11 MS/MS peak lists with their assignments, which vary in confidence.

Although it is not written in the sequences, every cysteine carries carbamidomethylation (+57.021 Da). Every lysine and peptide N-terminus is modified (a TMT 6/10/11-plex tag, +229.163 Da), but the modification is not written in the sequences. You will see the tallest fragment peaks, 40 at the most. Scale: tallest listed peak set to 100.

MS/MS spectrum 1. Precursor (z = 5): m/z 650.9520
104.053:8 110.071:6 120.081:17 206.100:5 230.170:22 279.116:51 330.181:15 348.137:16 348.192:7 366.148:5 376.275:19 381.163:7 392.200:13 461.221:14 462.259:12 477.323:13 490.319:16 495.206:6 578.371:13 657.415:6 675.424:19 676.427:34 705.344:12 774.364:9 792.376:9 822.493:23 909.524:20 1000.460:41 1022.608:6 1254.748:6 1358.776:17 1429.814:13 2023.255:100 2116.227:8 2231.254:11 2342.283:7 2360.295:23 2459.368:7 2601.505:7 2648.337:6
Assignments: y13 (2360.295), cleaved tag (230.170), y1 (376.275), imm F (120.081), y2 (490.319), b4 (705.344), b2 (462.259), y12 (2231.254), b5-H2O (774.364), b5 (792.376), y11 (2116.227), imm M (104.053), y13-H2O (2342.283), y14 (2459.368), b16 (2648.337)
Proposed sequence: TMQDSVEDFKTKYEEEINK
Confidence in the match: secure
Close rivals: none in contention
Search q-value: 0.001 | Protein match: Keratin, type II cytoskeletal 4 (KRT4, P19013)

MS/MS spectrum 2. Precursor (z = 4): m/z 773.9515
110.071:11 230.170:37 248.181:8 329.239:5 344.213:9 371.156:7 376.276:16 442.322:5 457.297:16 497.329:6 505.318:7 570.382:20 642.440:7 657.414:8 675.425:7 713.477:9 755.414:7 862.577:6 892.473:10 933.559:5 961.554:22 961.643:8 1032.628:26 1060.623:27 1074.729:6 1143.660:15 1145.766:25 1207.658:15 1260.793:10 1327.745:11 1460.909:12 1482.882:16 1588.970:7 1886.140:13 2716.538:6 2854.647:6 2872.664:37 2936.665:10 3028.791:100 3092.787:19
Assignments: cleaved tag (230.170), b5 (1060.623), a5 (1032.628), y6 (1145.766), b4 (961.554), parent (3092.787), y1 (376.276), b6-CH4SO (1143.660), b6 (1207.658), y13 (1886.140), y9 (1460.909), b8-CH4SO (1327.745), y7 (1260.793), y4 (961.643), y10 (1588.970), y2 (505.318), y5 (1074.729), y3 (862.577), a4 (933.559)
Proposed sequence: MNKEVM[+15.9949]PSIQSLDALVKEK
Confidence in the match: secure
Close rivals: none in contention
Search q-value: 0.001 | Protein match: Gastrokine-1 (GKN1, Q9NS71)

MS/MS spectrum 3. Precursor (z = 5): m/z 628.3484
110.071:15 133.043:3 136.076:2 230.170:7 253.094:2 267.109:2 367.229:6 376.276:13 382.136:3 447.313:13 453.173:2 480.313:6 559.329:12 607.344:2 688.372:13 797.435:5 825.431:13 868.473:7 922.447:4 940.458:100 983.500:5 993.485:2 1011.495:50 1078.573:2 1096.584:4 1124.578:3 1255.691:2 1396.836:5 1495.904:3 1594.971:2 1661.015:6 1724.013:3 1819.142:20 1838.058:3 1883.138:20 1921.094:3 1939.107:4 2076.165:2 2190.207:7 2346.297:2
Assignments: imm H (110.071), y2 (447.313), y1 (376.276), b15 (2190.207), cleaved tag (230.170), b2 (480.313), b1 (367.229), b8 (1396.836), b13 (1939.107), imm C(cam) (133.043), b11 (1724.013), b9 (1495.904), b12 (1838.058), b13-H2O (1921.094), b17 (2346.297), b10 (1594.971), imm Y (136.076), y3 (607.344), b14 (2076.165)
Proposed sequence: HIPLYKGEVVENTHNVGAGGCAK
Confidence in the match: secure
Close rivals: none in contention
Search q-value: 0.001 | Protein match: Gastrokine-2 (GKN2, Q86XP6)

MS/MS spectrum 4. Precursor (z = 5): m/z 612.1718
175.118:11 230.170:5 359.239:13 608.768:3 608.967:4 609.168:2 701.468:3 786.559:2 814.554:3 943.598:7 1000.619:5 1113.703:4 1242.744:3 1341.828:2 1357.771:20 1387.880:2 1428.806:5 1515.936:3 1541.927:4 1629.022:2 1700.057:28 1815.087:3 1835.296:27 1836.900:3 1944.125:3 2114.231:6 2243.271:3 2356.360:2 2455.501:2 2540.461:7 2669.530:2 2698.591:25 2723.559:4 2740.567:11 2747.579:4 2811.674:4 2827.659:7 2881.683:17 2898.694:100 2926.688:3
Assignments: y11 (1700.057), b16 (2698.591), b8 (1357.771), y3 (359.239), y1 (175.118), b4 (943.598), y15 (2114.231), cleaved tag (230.170), b9 (1428.806), b5 (1000.619), b6 (1113.703), b17 (2811.674), parent-NH3^5 M+1 (608.967), y9 (1515.936), b7 (1242.744), parent-NH3^5 (608.768), b2 (701.468), b3 (814.554), y16 (2243.271), y12 (1815.087), y13 (1944.125), y10 (1629.022), parent-NH3^5 M+2 (609.168), a3 (786.559), y8 (1387.880), y17 (2356.360), b14 (2455.501)
Proposed sequence: NKLEGLEDALQKAKQDLAR
Confidence in the match: secure
Close rivals: none in contention
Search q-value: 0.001

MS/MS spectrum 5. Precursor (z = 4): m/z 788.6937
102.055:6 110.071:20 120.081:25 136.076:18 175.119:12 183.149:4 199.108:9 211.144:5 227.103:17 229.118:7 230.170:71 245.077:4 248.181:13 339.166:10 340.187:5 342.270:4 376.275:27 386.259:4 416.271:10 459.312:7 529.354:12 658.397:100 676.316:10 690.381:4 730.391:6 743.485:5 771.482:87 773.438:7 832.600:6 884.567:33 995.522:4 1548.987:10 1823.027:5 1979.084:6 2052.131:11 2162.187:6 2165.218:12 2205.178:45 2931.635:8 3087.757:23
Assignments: cleaved tag (230.170), y1 (376.275), y12 (2165.218), y11 (2052.131), imm E (102.055), y3 (832.600)
Proposed sequence: M[+15.9949]GPTELLIEMEDWKGDKVK
Confidence in the match: uncertain
Close rivals: none in contention

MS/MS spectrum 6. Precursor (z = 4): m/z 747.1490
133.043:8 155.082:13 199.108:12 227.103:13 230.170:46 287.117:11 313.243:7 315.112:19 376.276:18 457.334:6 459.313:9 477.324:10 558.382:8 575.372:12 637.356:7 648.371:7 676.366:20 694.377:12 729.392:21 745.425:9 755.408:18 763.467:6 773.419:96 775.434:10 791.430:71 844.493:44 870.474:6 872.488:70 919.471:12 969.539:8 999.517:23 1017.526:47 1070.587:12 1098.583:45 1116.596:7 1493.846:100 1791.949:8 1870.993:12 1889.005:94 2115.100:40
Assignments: nothing assigned
Proposed sequence: no reliable match

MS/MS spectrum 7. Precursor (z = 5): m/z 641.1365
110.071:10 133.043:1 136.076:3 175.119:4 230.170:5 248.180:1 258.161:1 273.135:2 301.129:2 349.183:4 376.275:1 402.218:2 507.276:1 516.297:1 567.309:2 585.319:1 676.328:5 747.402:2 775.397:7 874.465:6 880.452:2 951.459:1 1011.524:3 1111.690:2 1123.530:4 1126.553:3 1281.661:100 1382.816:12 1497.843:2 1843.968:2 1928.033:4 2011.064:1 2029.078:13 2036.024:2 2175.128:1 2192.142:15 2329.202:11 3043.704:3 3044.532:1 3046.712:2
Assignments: nothing assigned
Proposed sequence: no confident match

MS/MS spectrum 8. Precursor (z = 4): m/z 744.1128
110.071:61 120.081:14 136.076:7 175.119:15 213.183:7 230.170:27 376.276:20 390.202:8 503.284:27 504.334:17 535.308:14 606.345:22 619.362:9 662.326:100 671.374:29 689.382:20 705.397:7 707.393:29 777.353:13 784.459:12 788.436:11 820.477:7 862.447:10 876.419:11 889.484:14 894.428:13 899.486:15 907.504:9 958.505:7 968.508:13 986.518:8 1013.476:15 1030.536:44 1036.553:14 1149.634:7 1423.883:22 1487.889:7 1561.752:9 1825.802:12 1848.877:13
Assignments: nothing assigned
Proposed sequence: no reliable match

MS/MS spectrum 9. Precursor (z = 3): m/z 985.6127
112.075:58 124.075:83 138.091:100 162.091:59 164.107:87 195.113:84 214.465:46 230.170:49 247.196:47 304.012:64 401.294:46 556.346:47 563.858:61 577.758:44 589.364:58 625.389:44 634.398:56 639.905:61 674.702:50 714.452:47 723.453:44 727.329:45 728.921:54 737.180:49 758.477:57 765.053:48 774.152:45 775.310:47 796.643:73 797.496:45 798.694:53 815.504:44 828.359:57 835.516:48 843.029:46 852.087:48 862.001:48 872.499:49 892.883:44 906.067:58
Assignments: nothing assigned
Proposed sequence: not identified

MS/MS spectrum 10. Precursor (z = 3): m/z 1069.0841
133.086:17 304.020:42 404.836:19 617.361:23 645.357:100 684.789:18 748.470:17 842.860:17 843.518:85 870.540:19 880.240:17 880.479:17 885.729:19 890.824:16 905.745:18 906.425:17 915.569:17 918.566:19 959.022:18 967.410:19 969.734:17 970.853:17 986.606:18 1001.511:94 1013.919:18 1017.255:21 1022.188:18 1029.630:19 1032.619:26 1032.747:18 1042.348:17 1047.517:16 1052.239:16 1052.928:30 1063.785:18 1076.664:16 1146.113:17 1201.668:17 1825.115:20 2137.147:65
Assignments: nothing assigned
Proposed sequence: unknown

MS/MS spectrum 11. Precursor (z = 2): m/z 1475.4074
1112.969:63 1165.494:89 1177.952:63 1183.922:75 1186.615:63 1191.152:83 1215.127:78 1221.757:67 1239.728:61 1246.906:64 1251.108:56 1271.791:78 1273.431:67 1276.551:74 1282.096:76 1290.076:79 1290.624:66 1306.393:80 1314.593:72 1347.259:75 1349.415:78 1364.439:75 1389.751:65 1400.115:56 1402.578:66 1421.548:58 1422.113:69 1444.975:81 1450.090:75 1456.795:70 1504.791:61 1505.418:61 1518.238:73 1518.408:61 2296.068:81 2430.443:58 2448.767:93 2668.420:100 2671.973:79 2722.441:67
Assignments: nothing assigned
Proposed sequence: unidentified

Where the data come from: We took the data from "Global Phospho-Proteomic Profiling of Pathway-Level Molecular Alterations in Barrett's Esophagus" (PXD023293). The sample under study is from Homo sapiens. Cleaved with trypsin. MS instrument: Q Exactive HF-X. Multiply charged fragments may be listed at their singly charged m/z, since the data were charge-deconvoluted.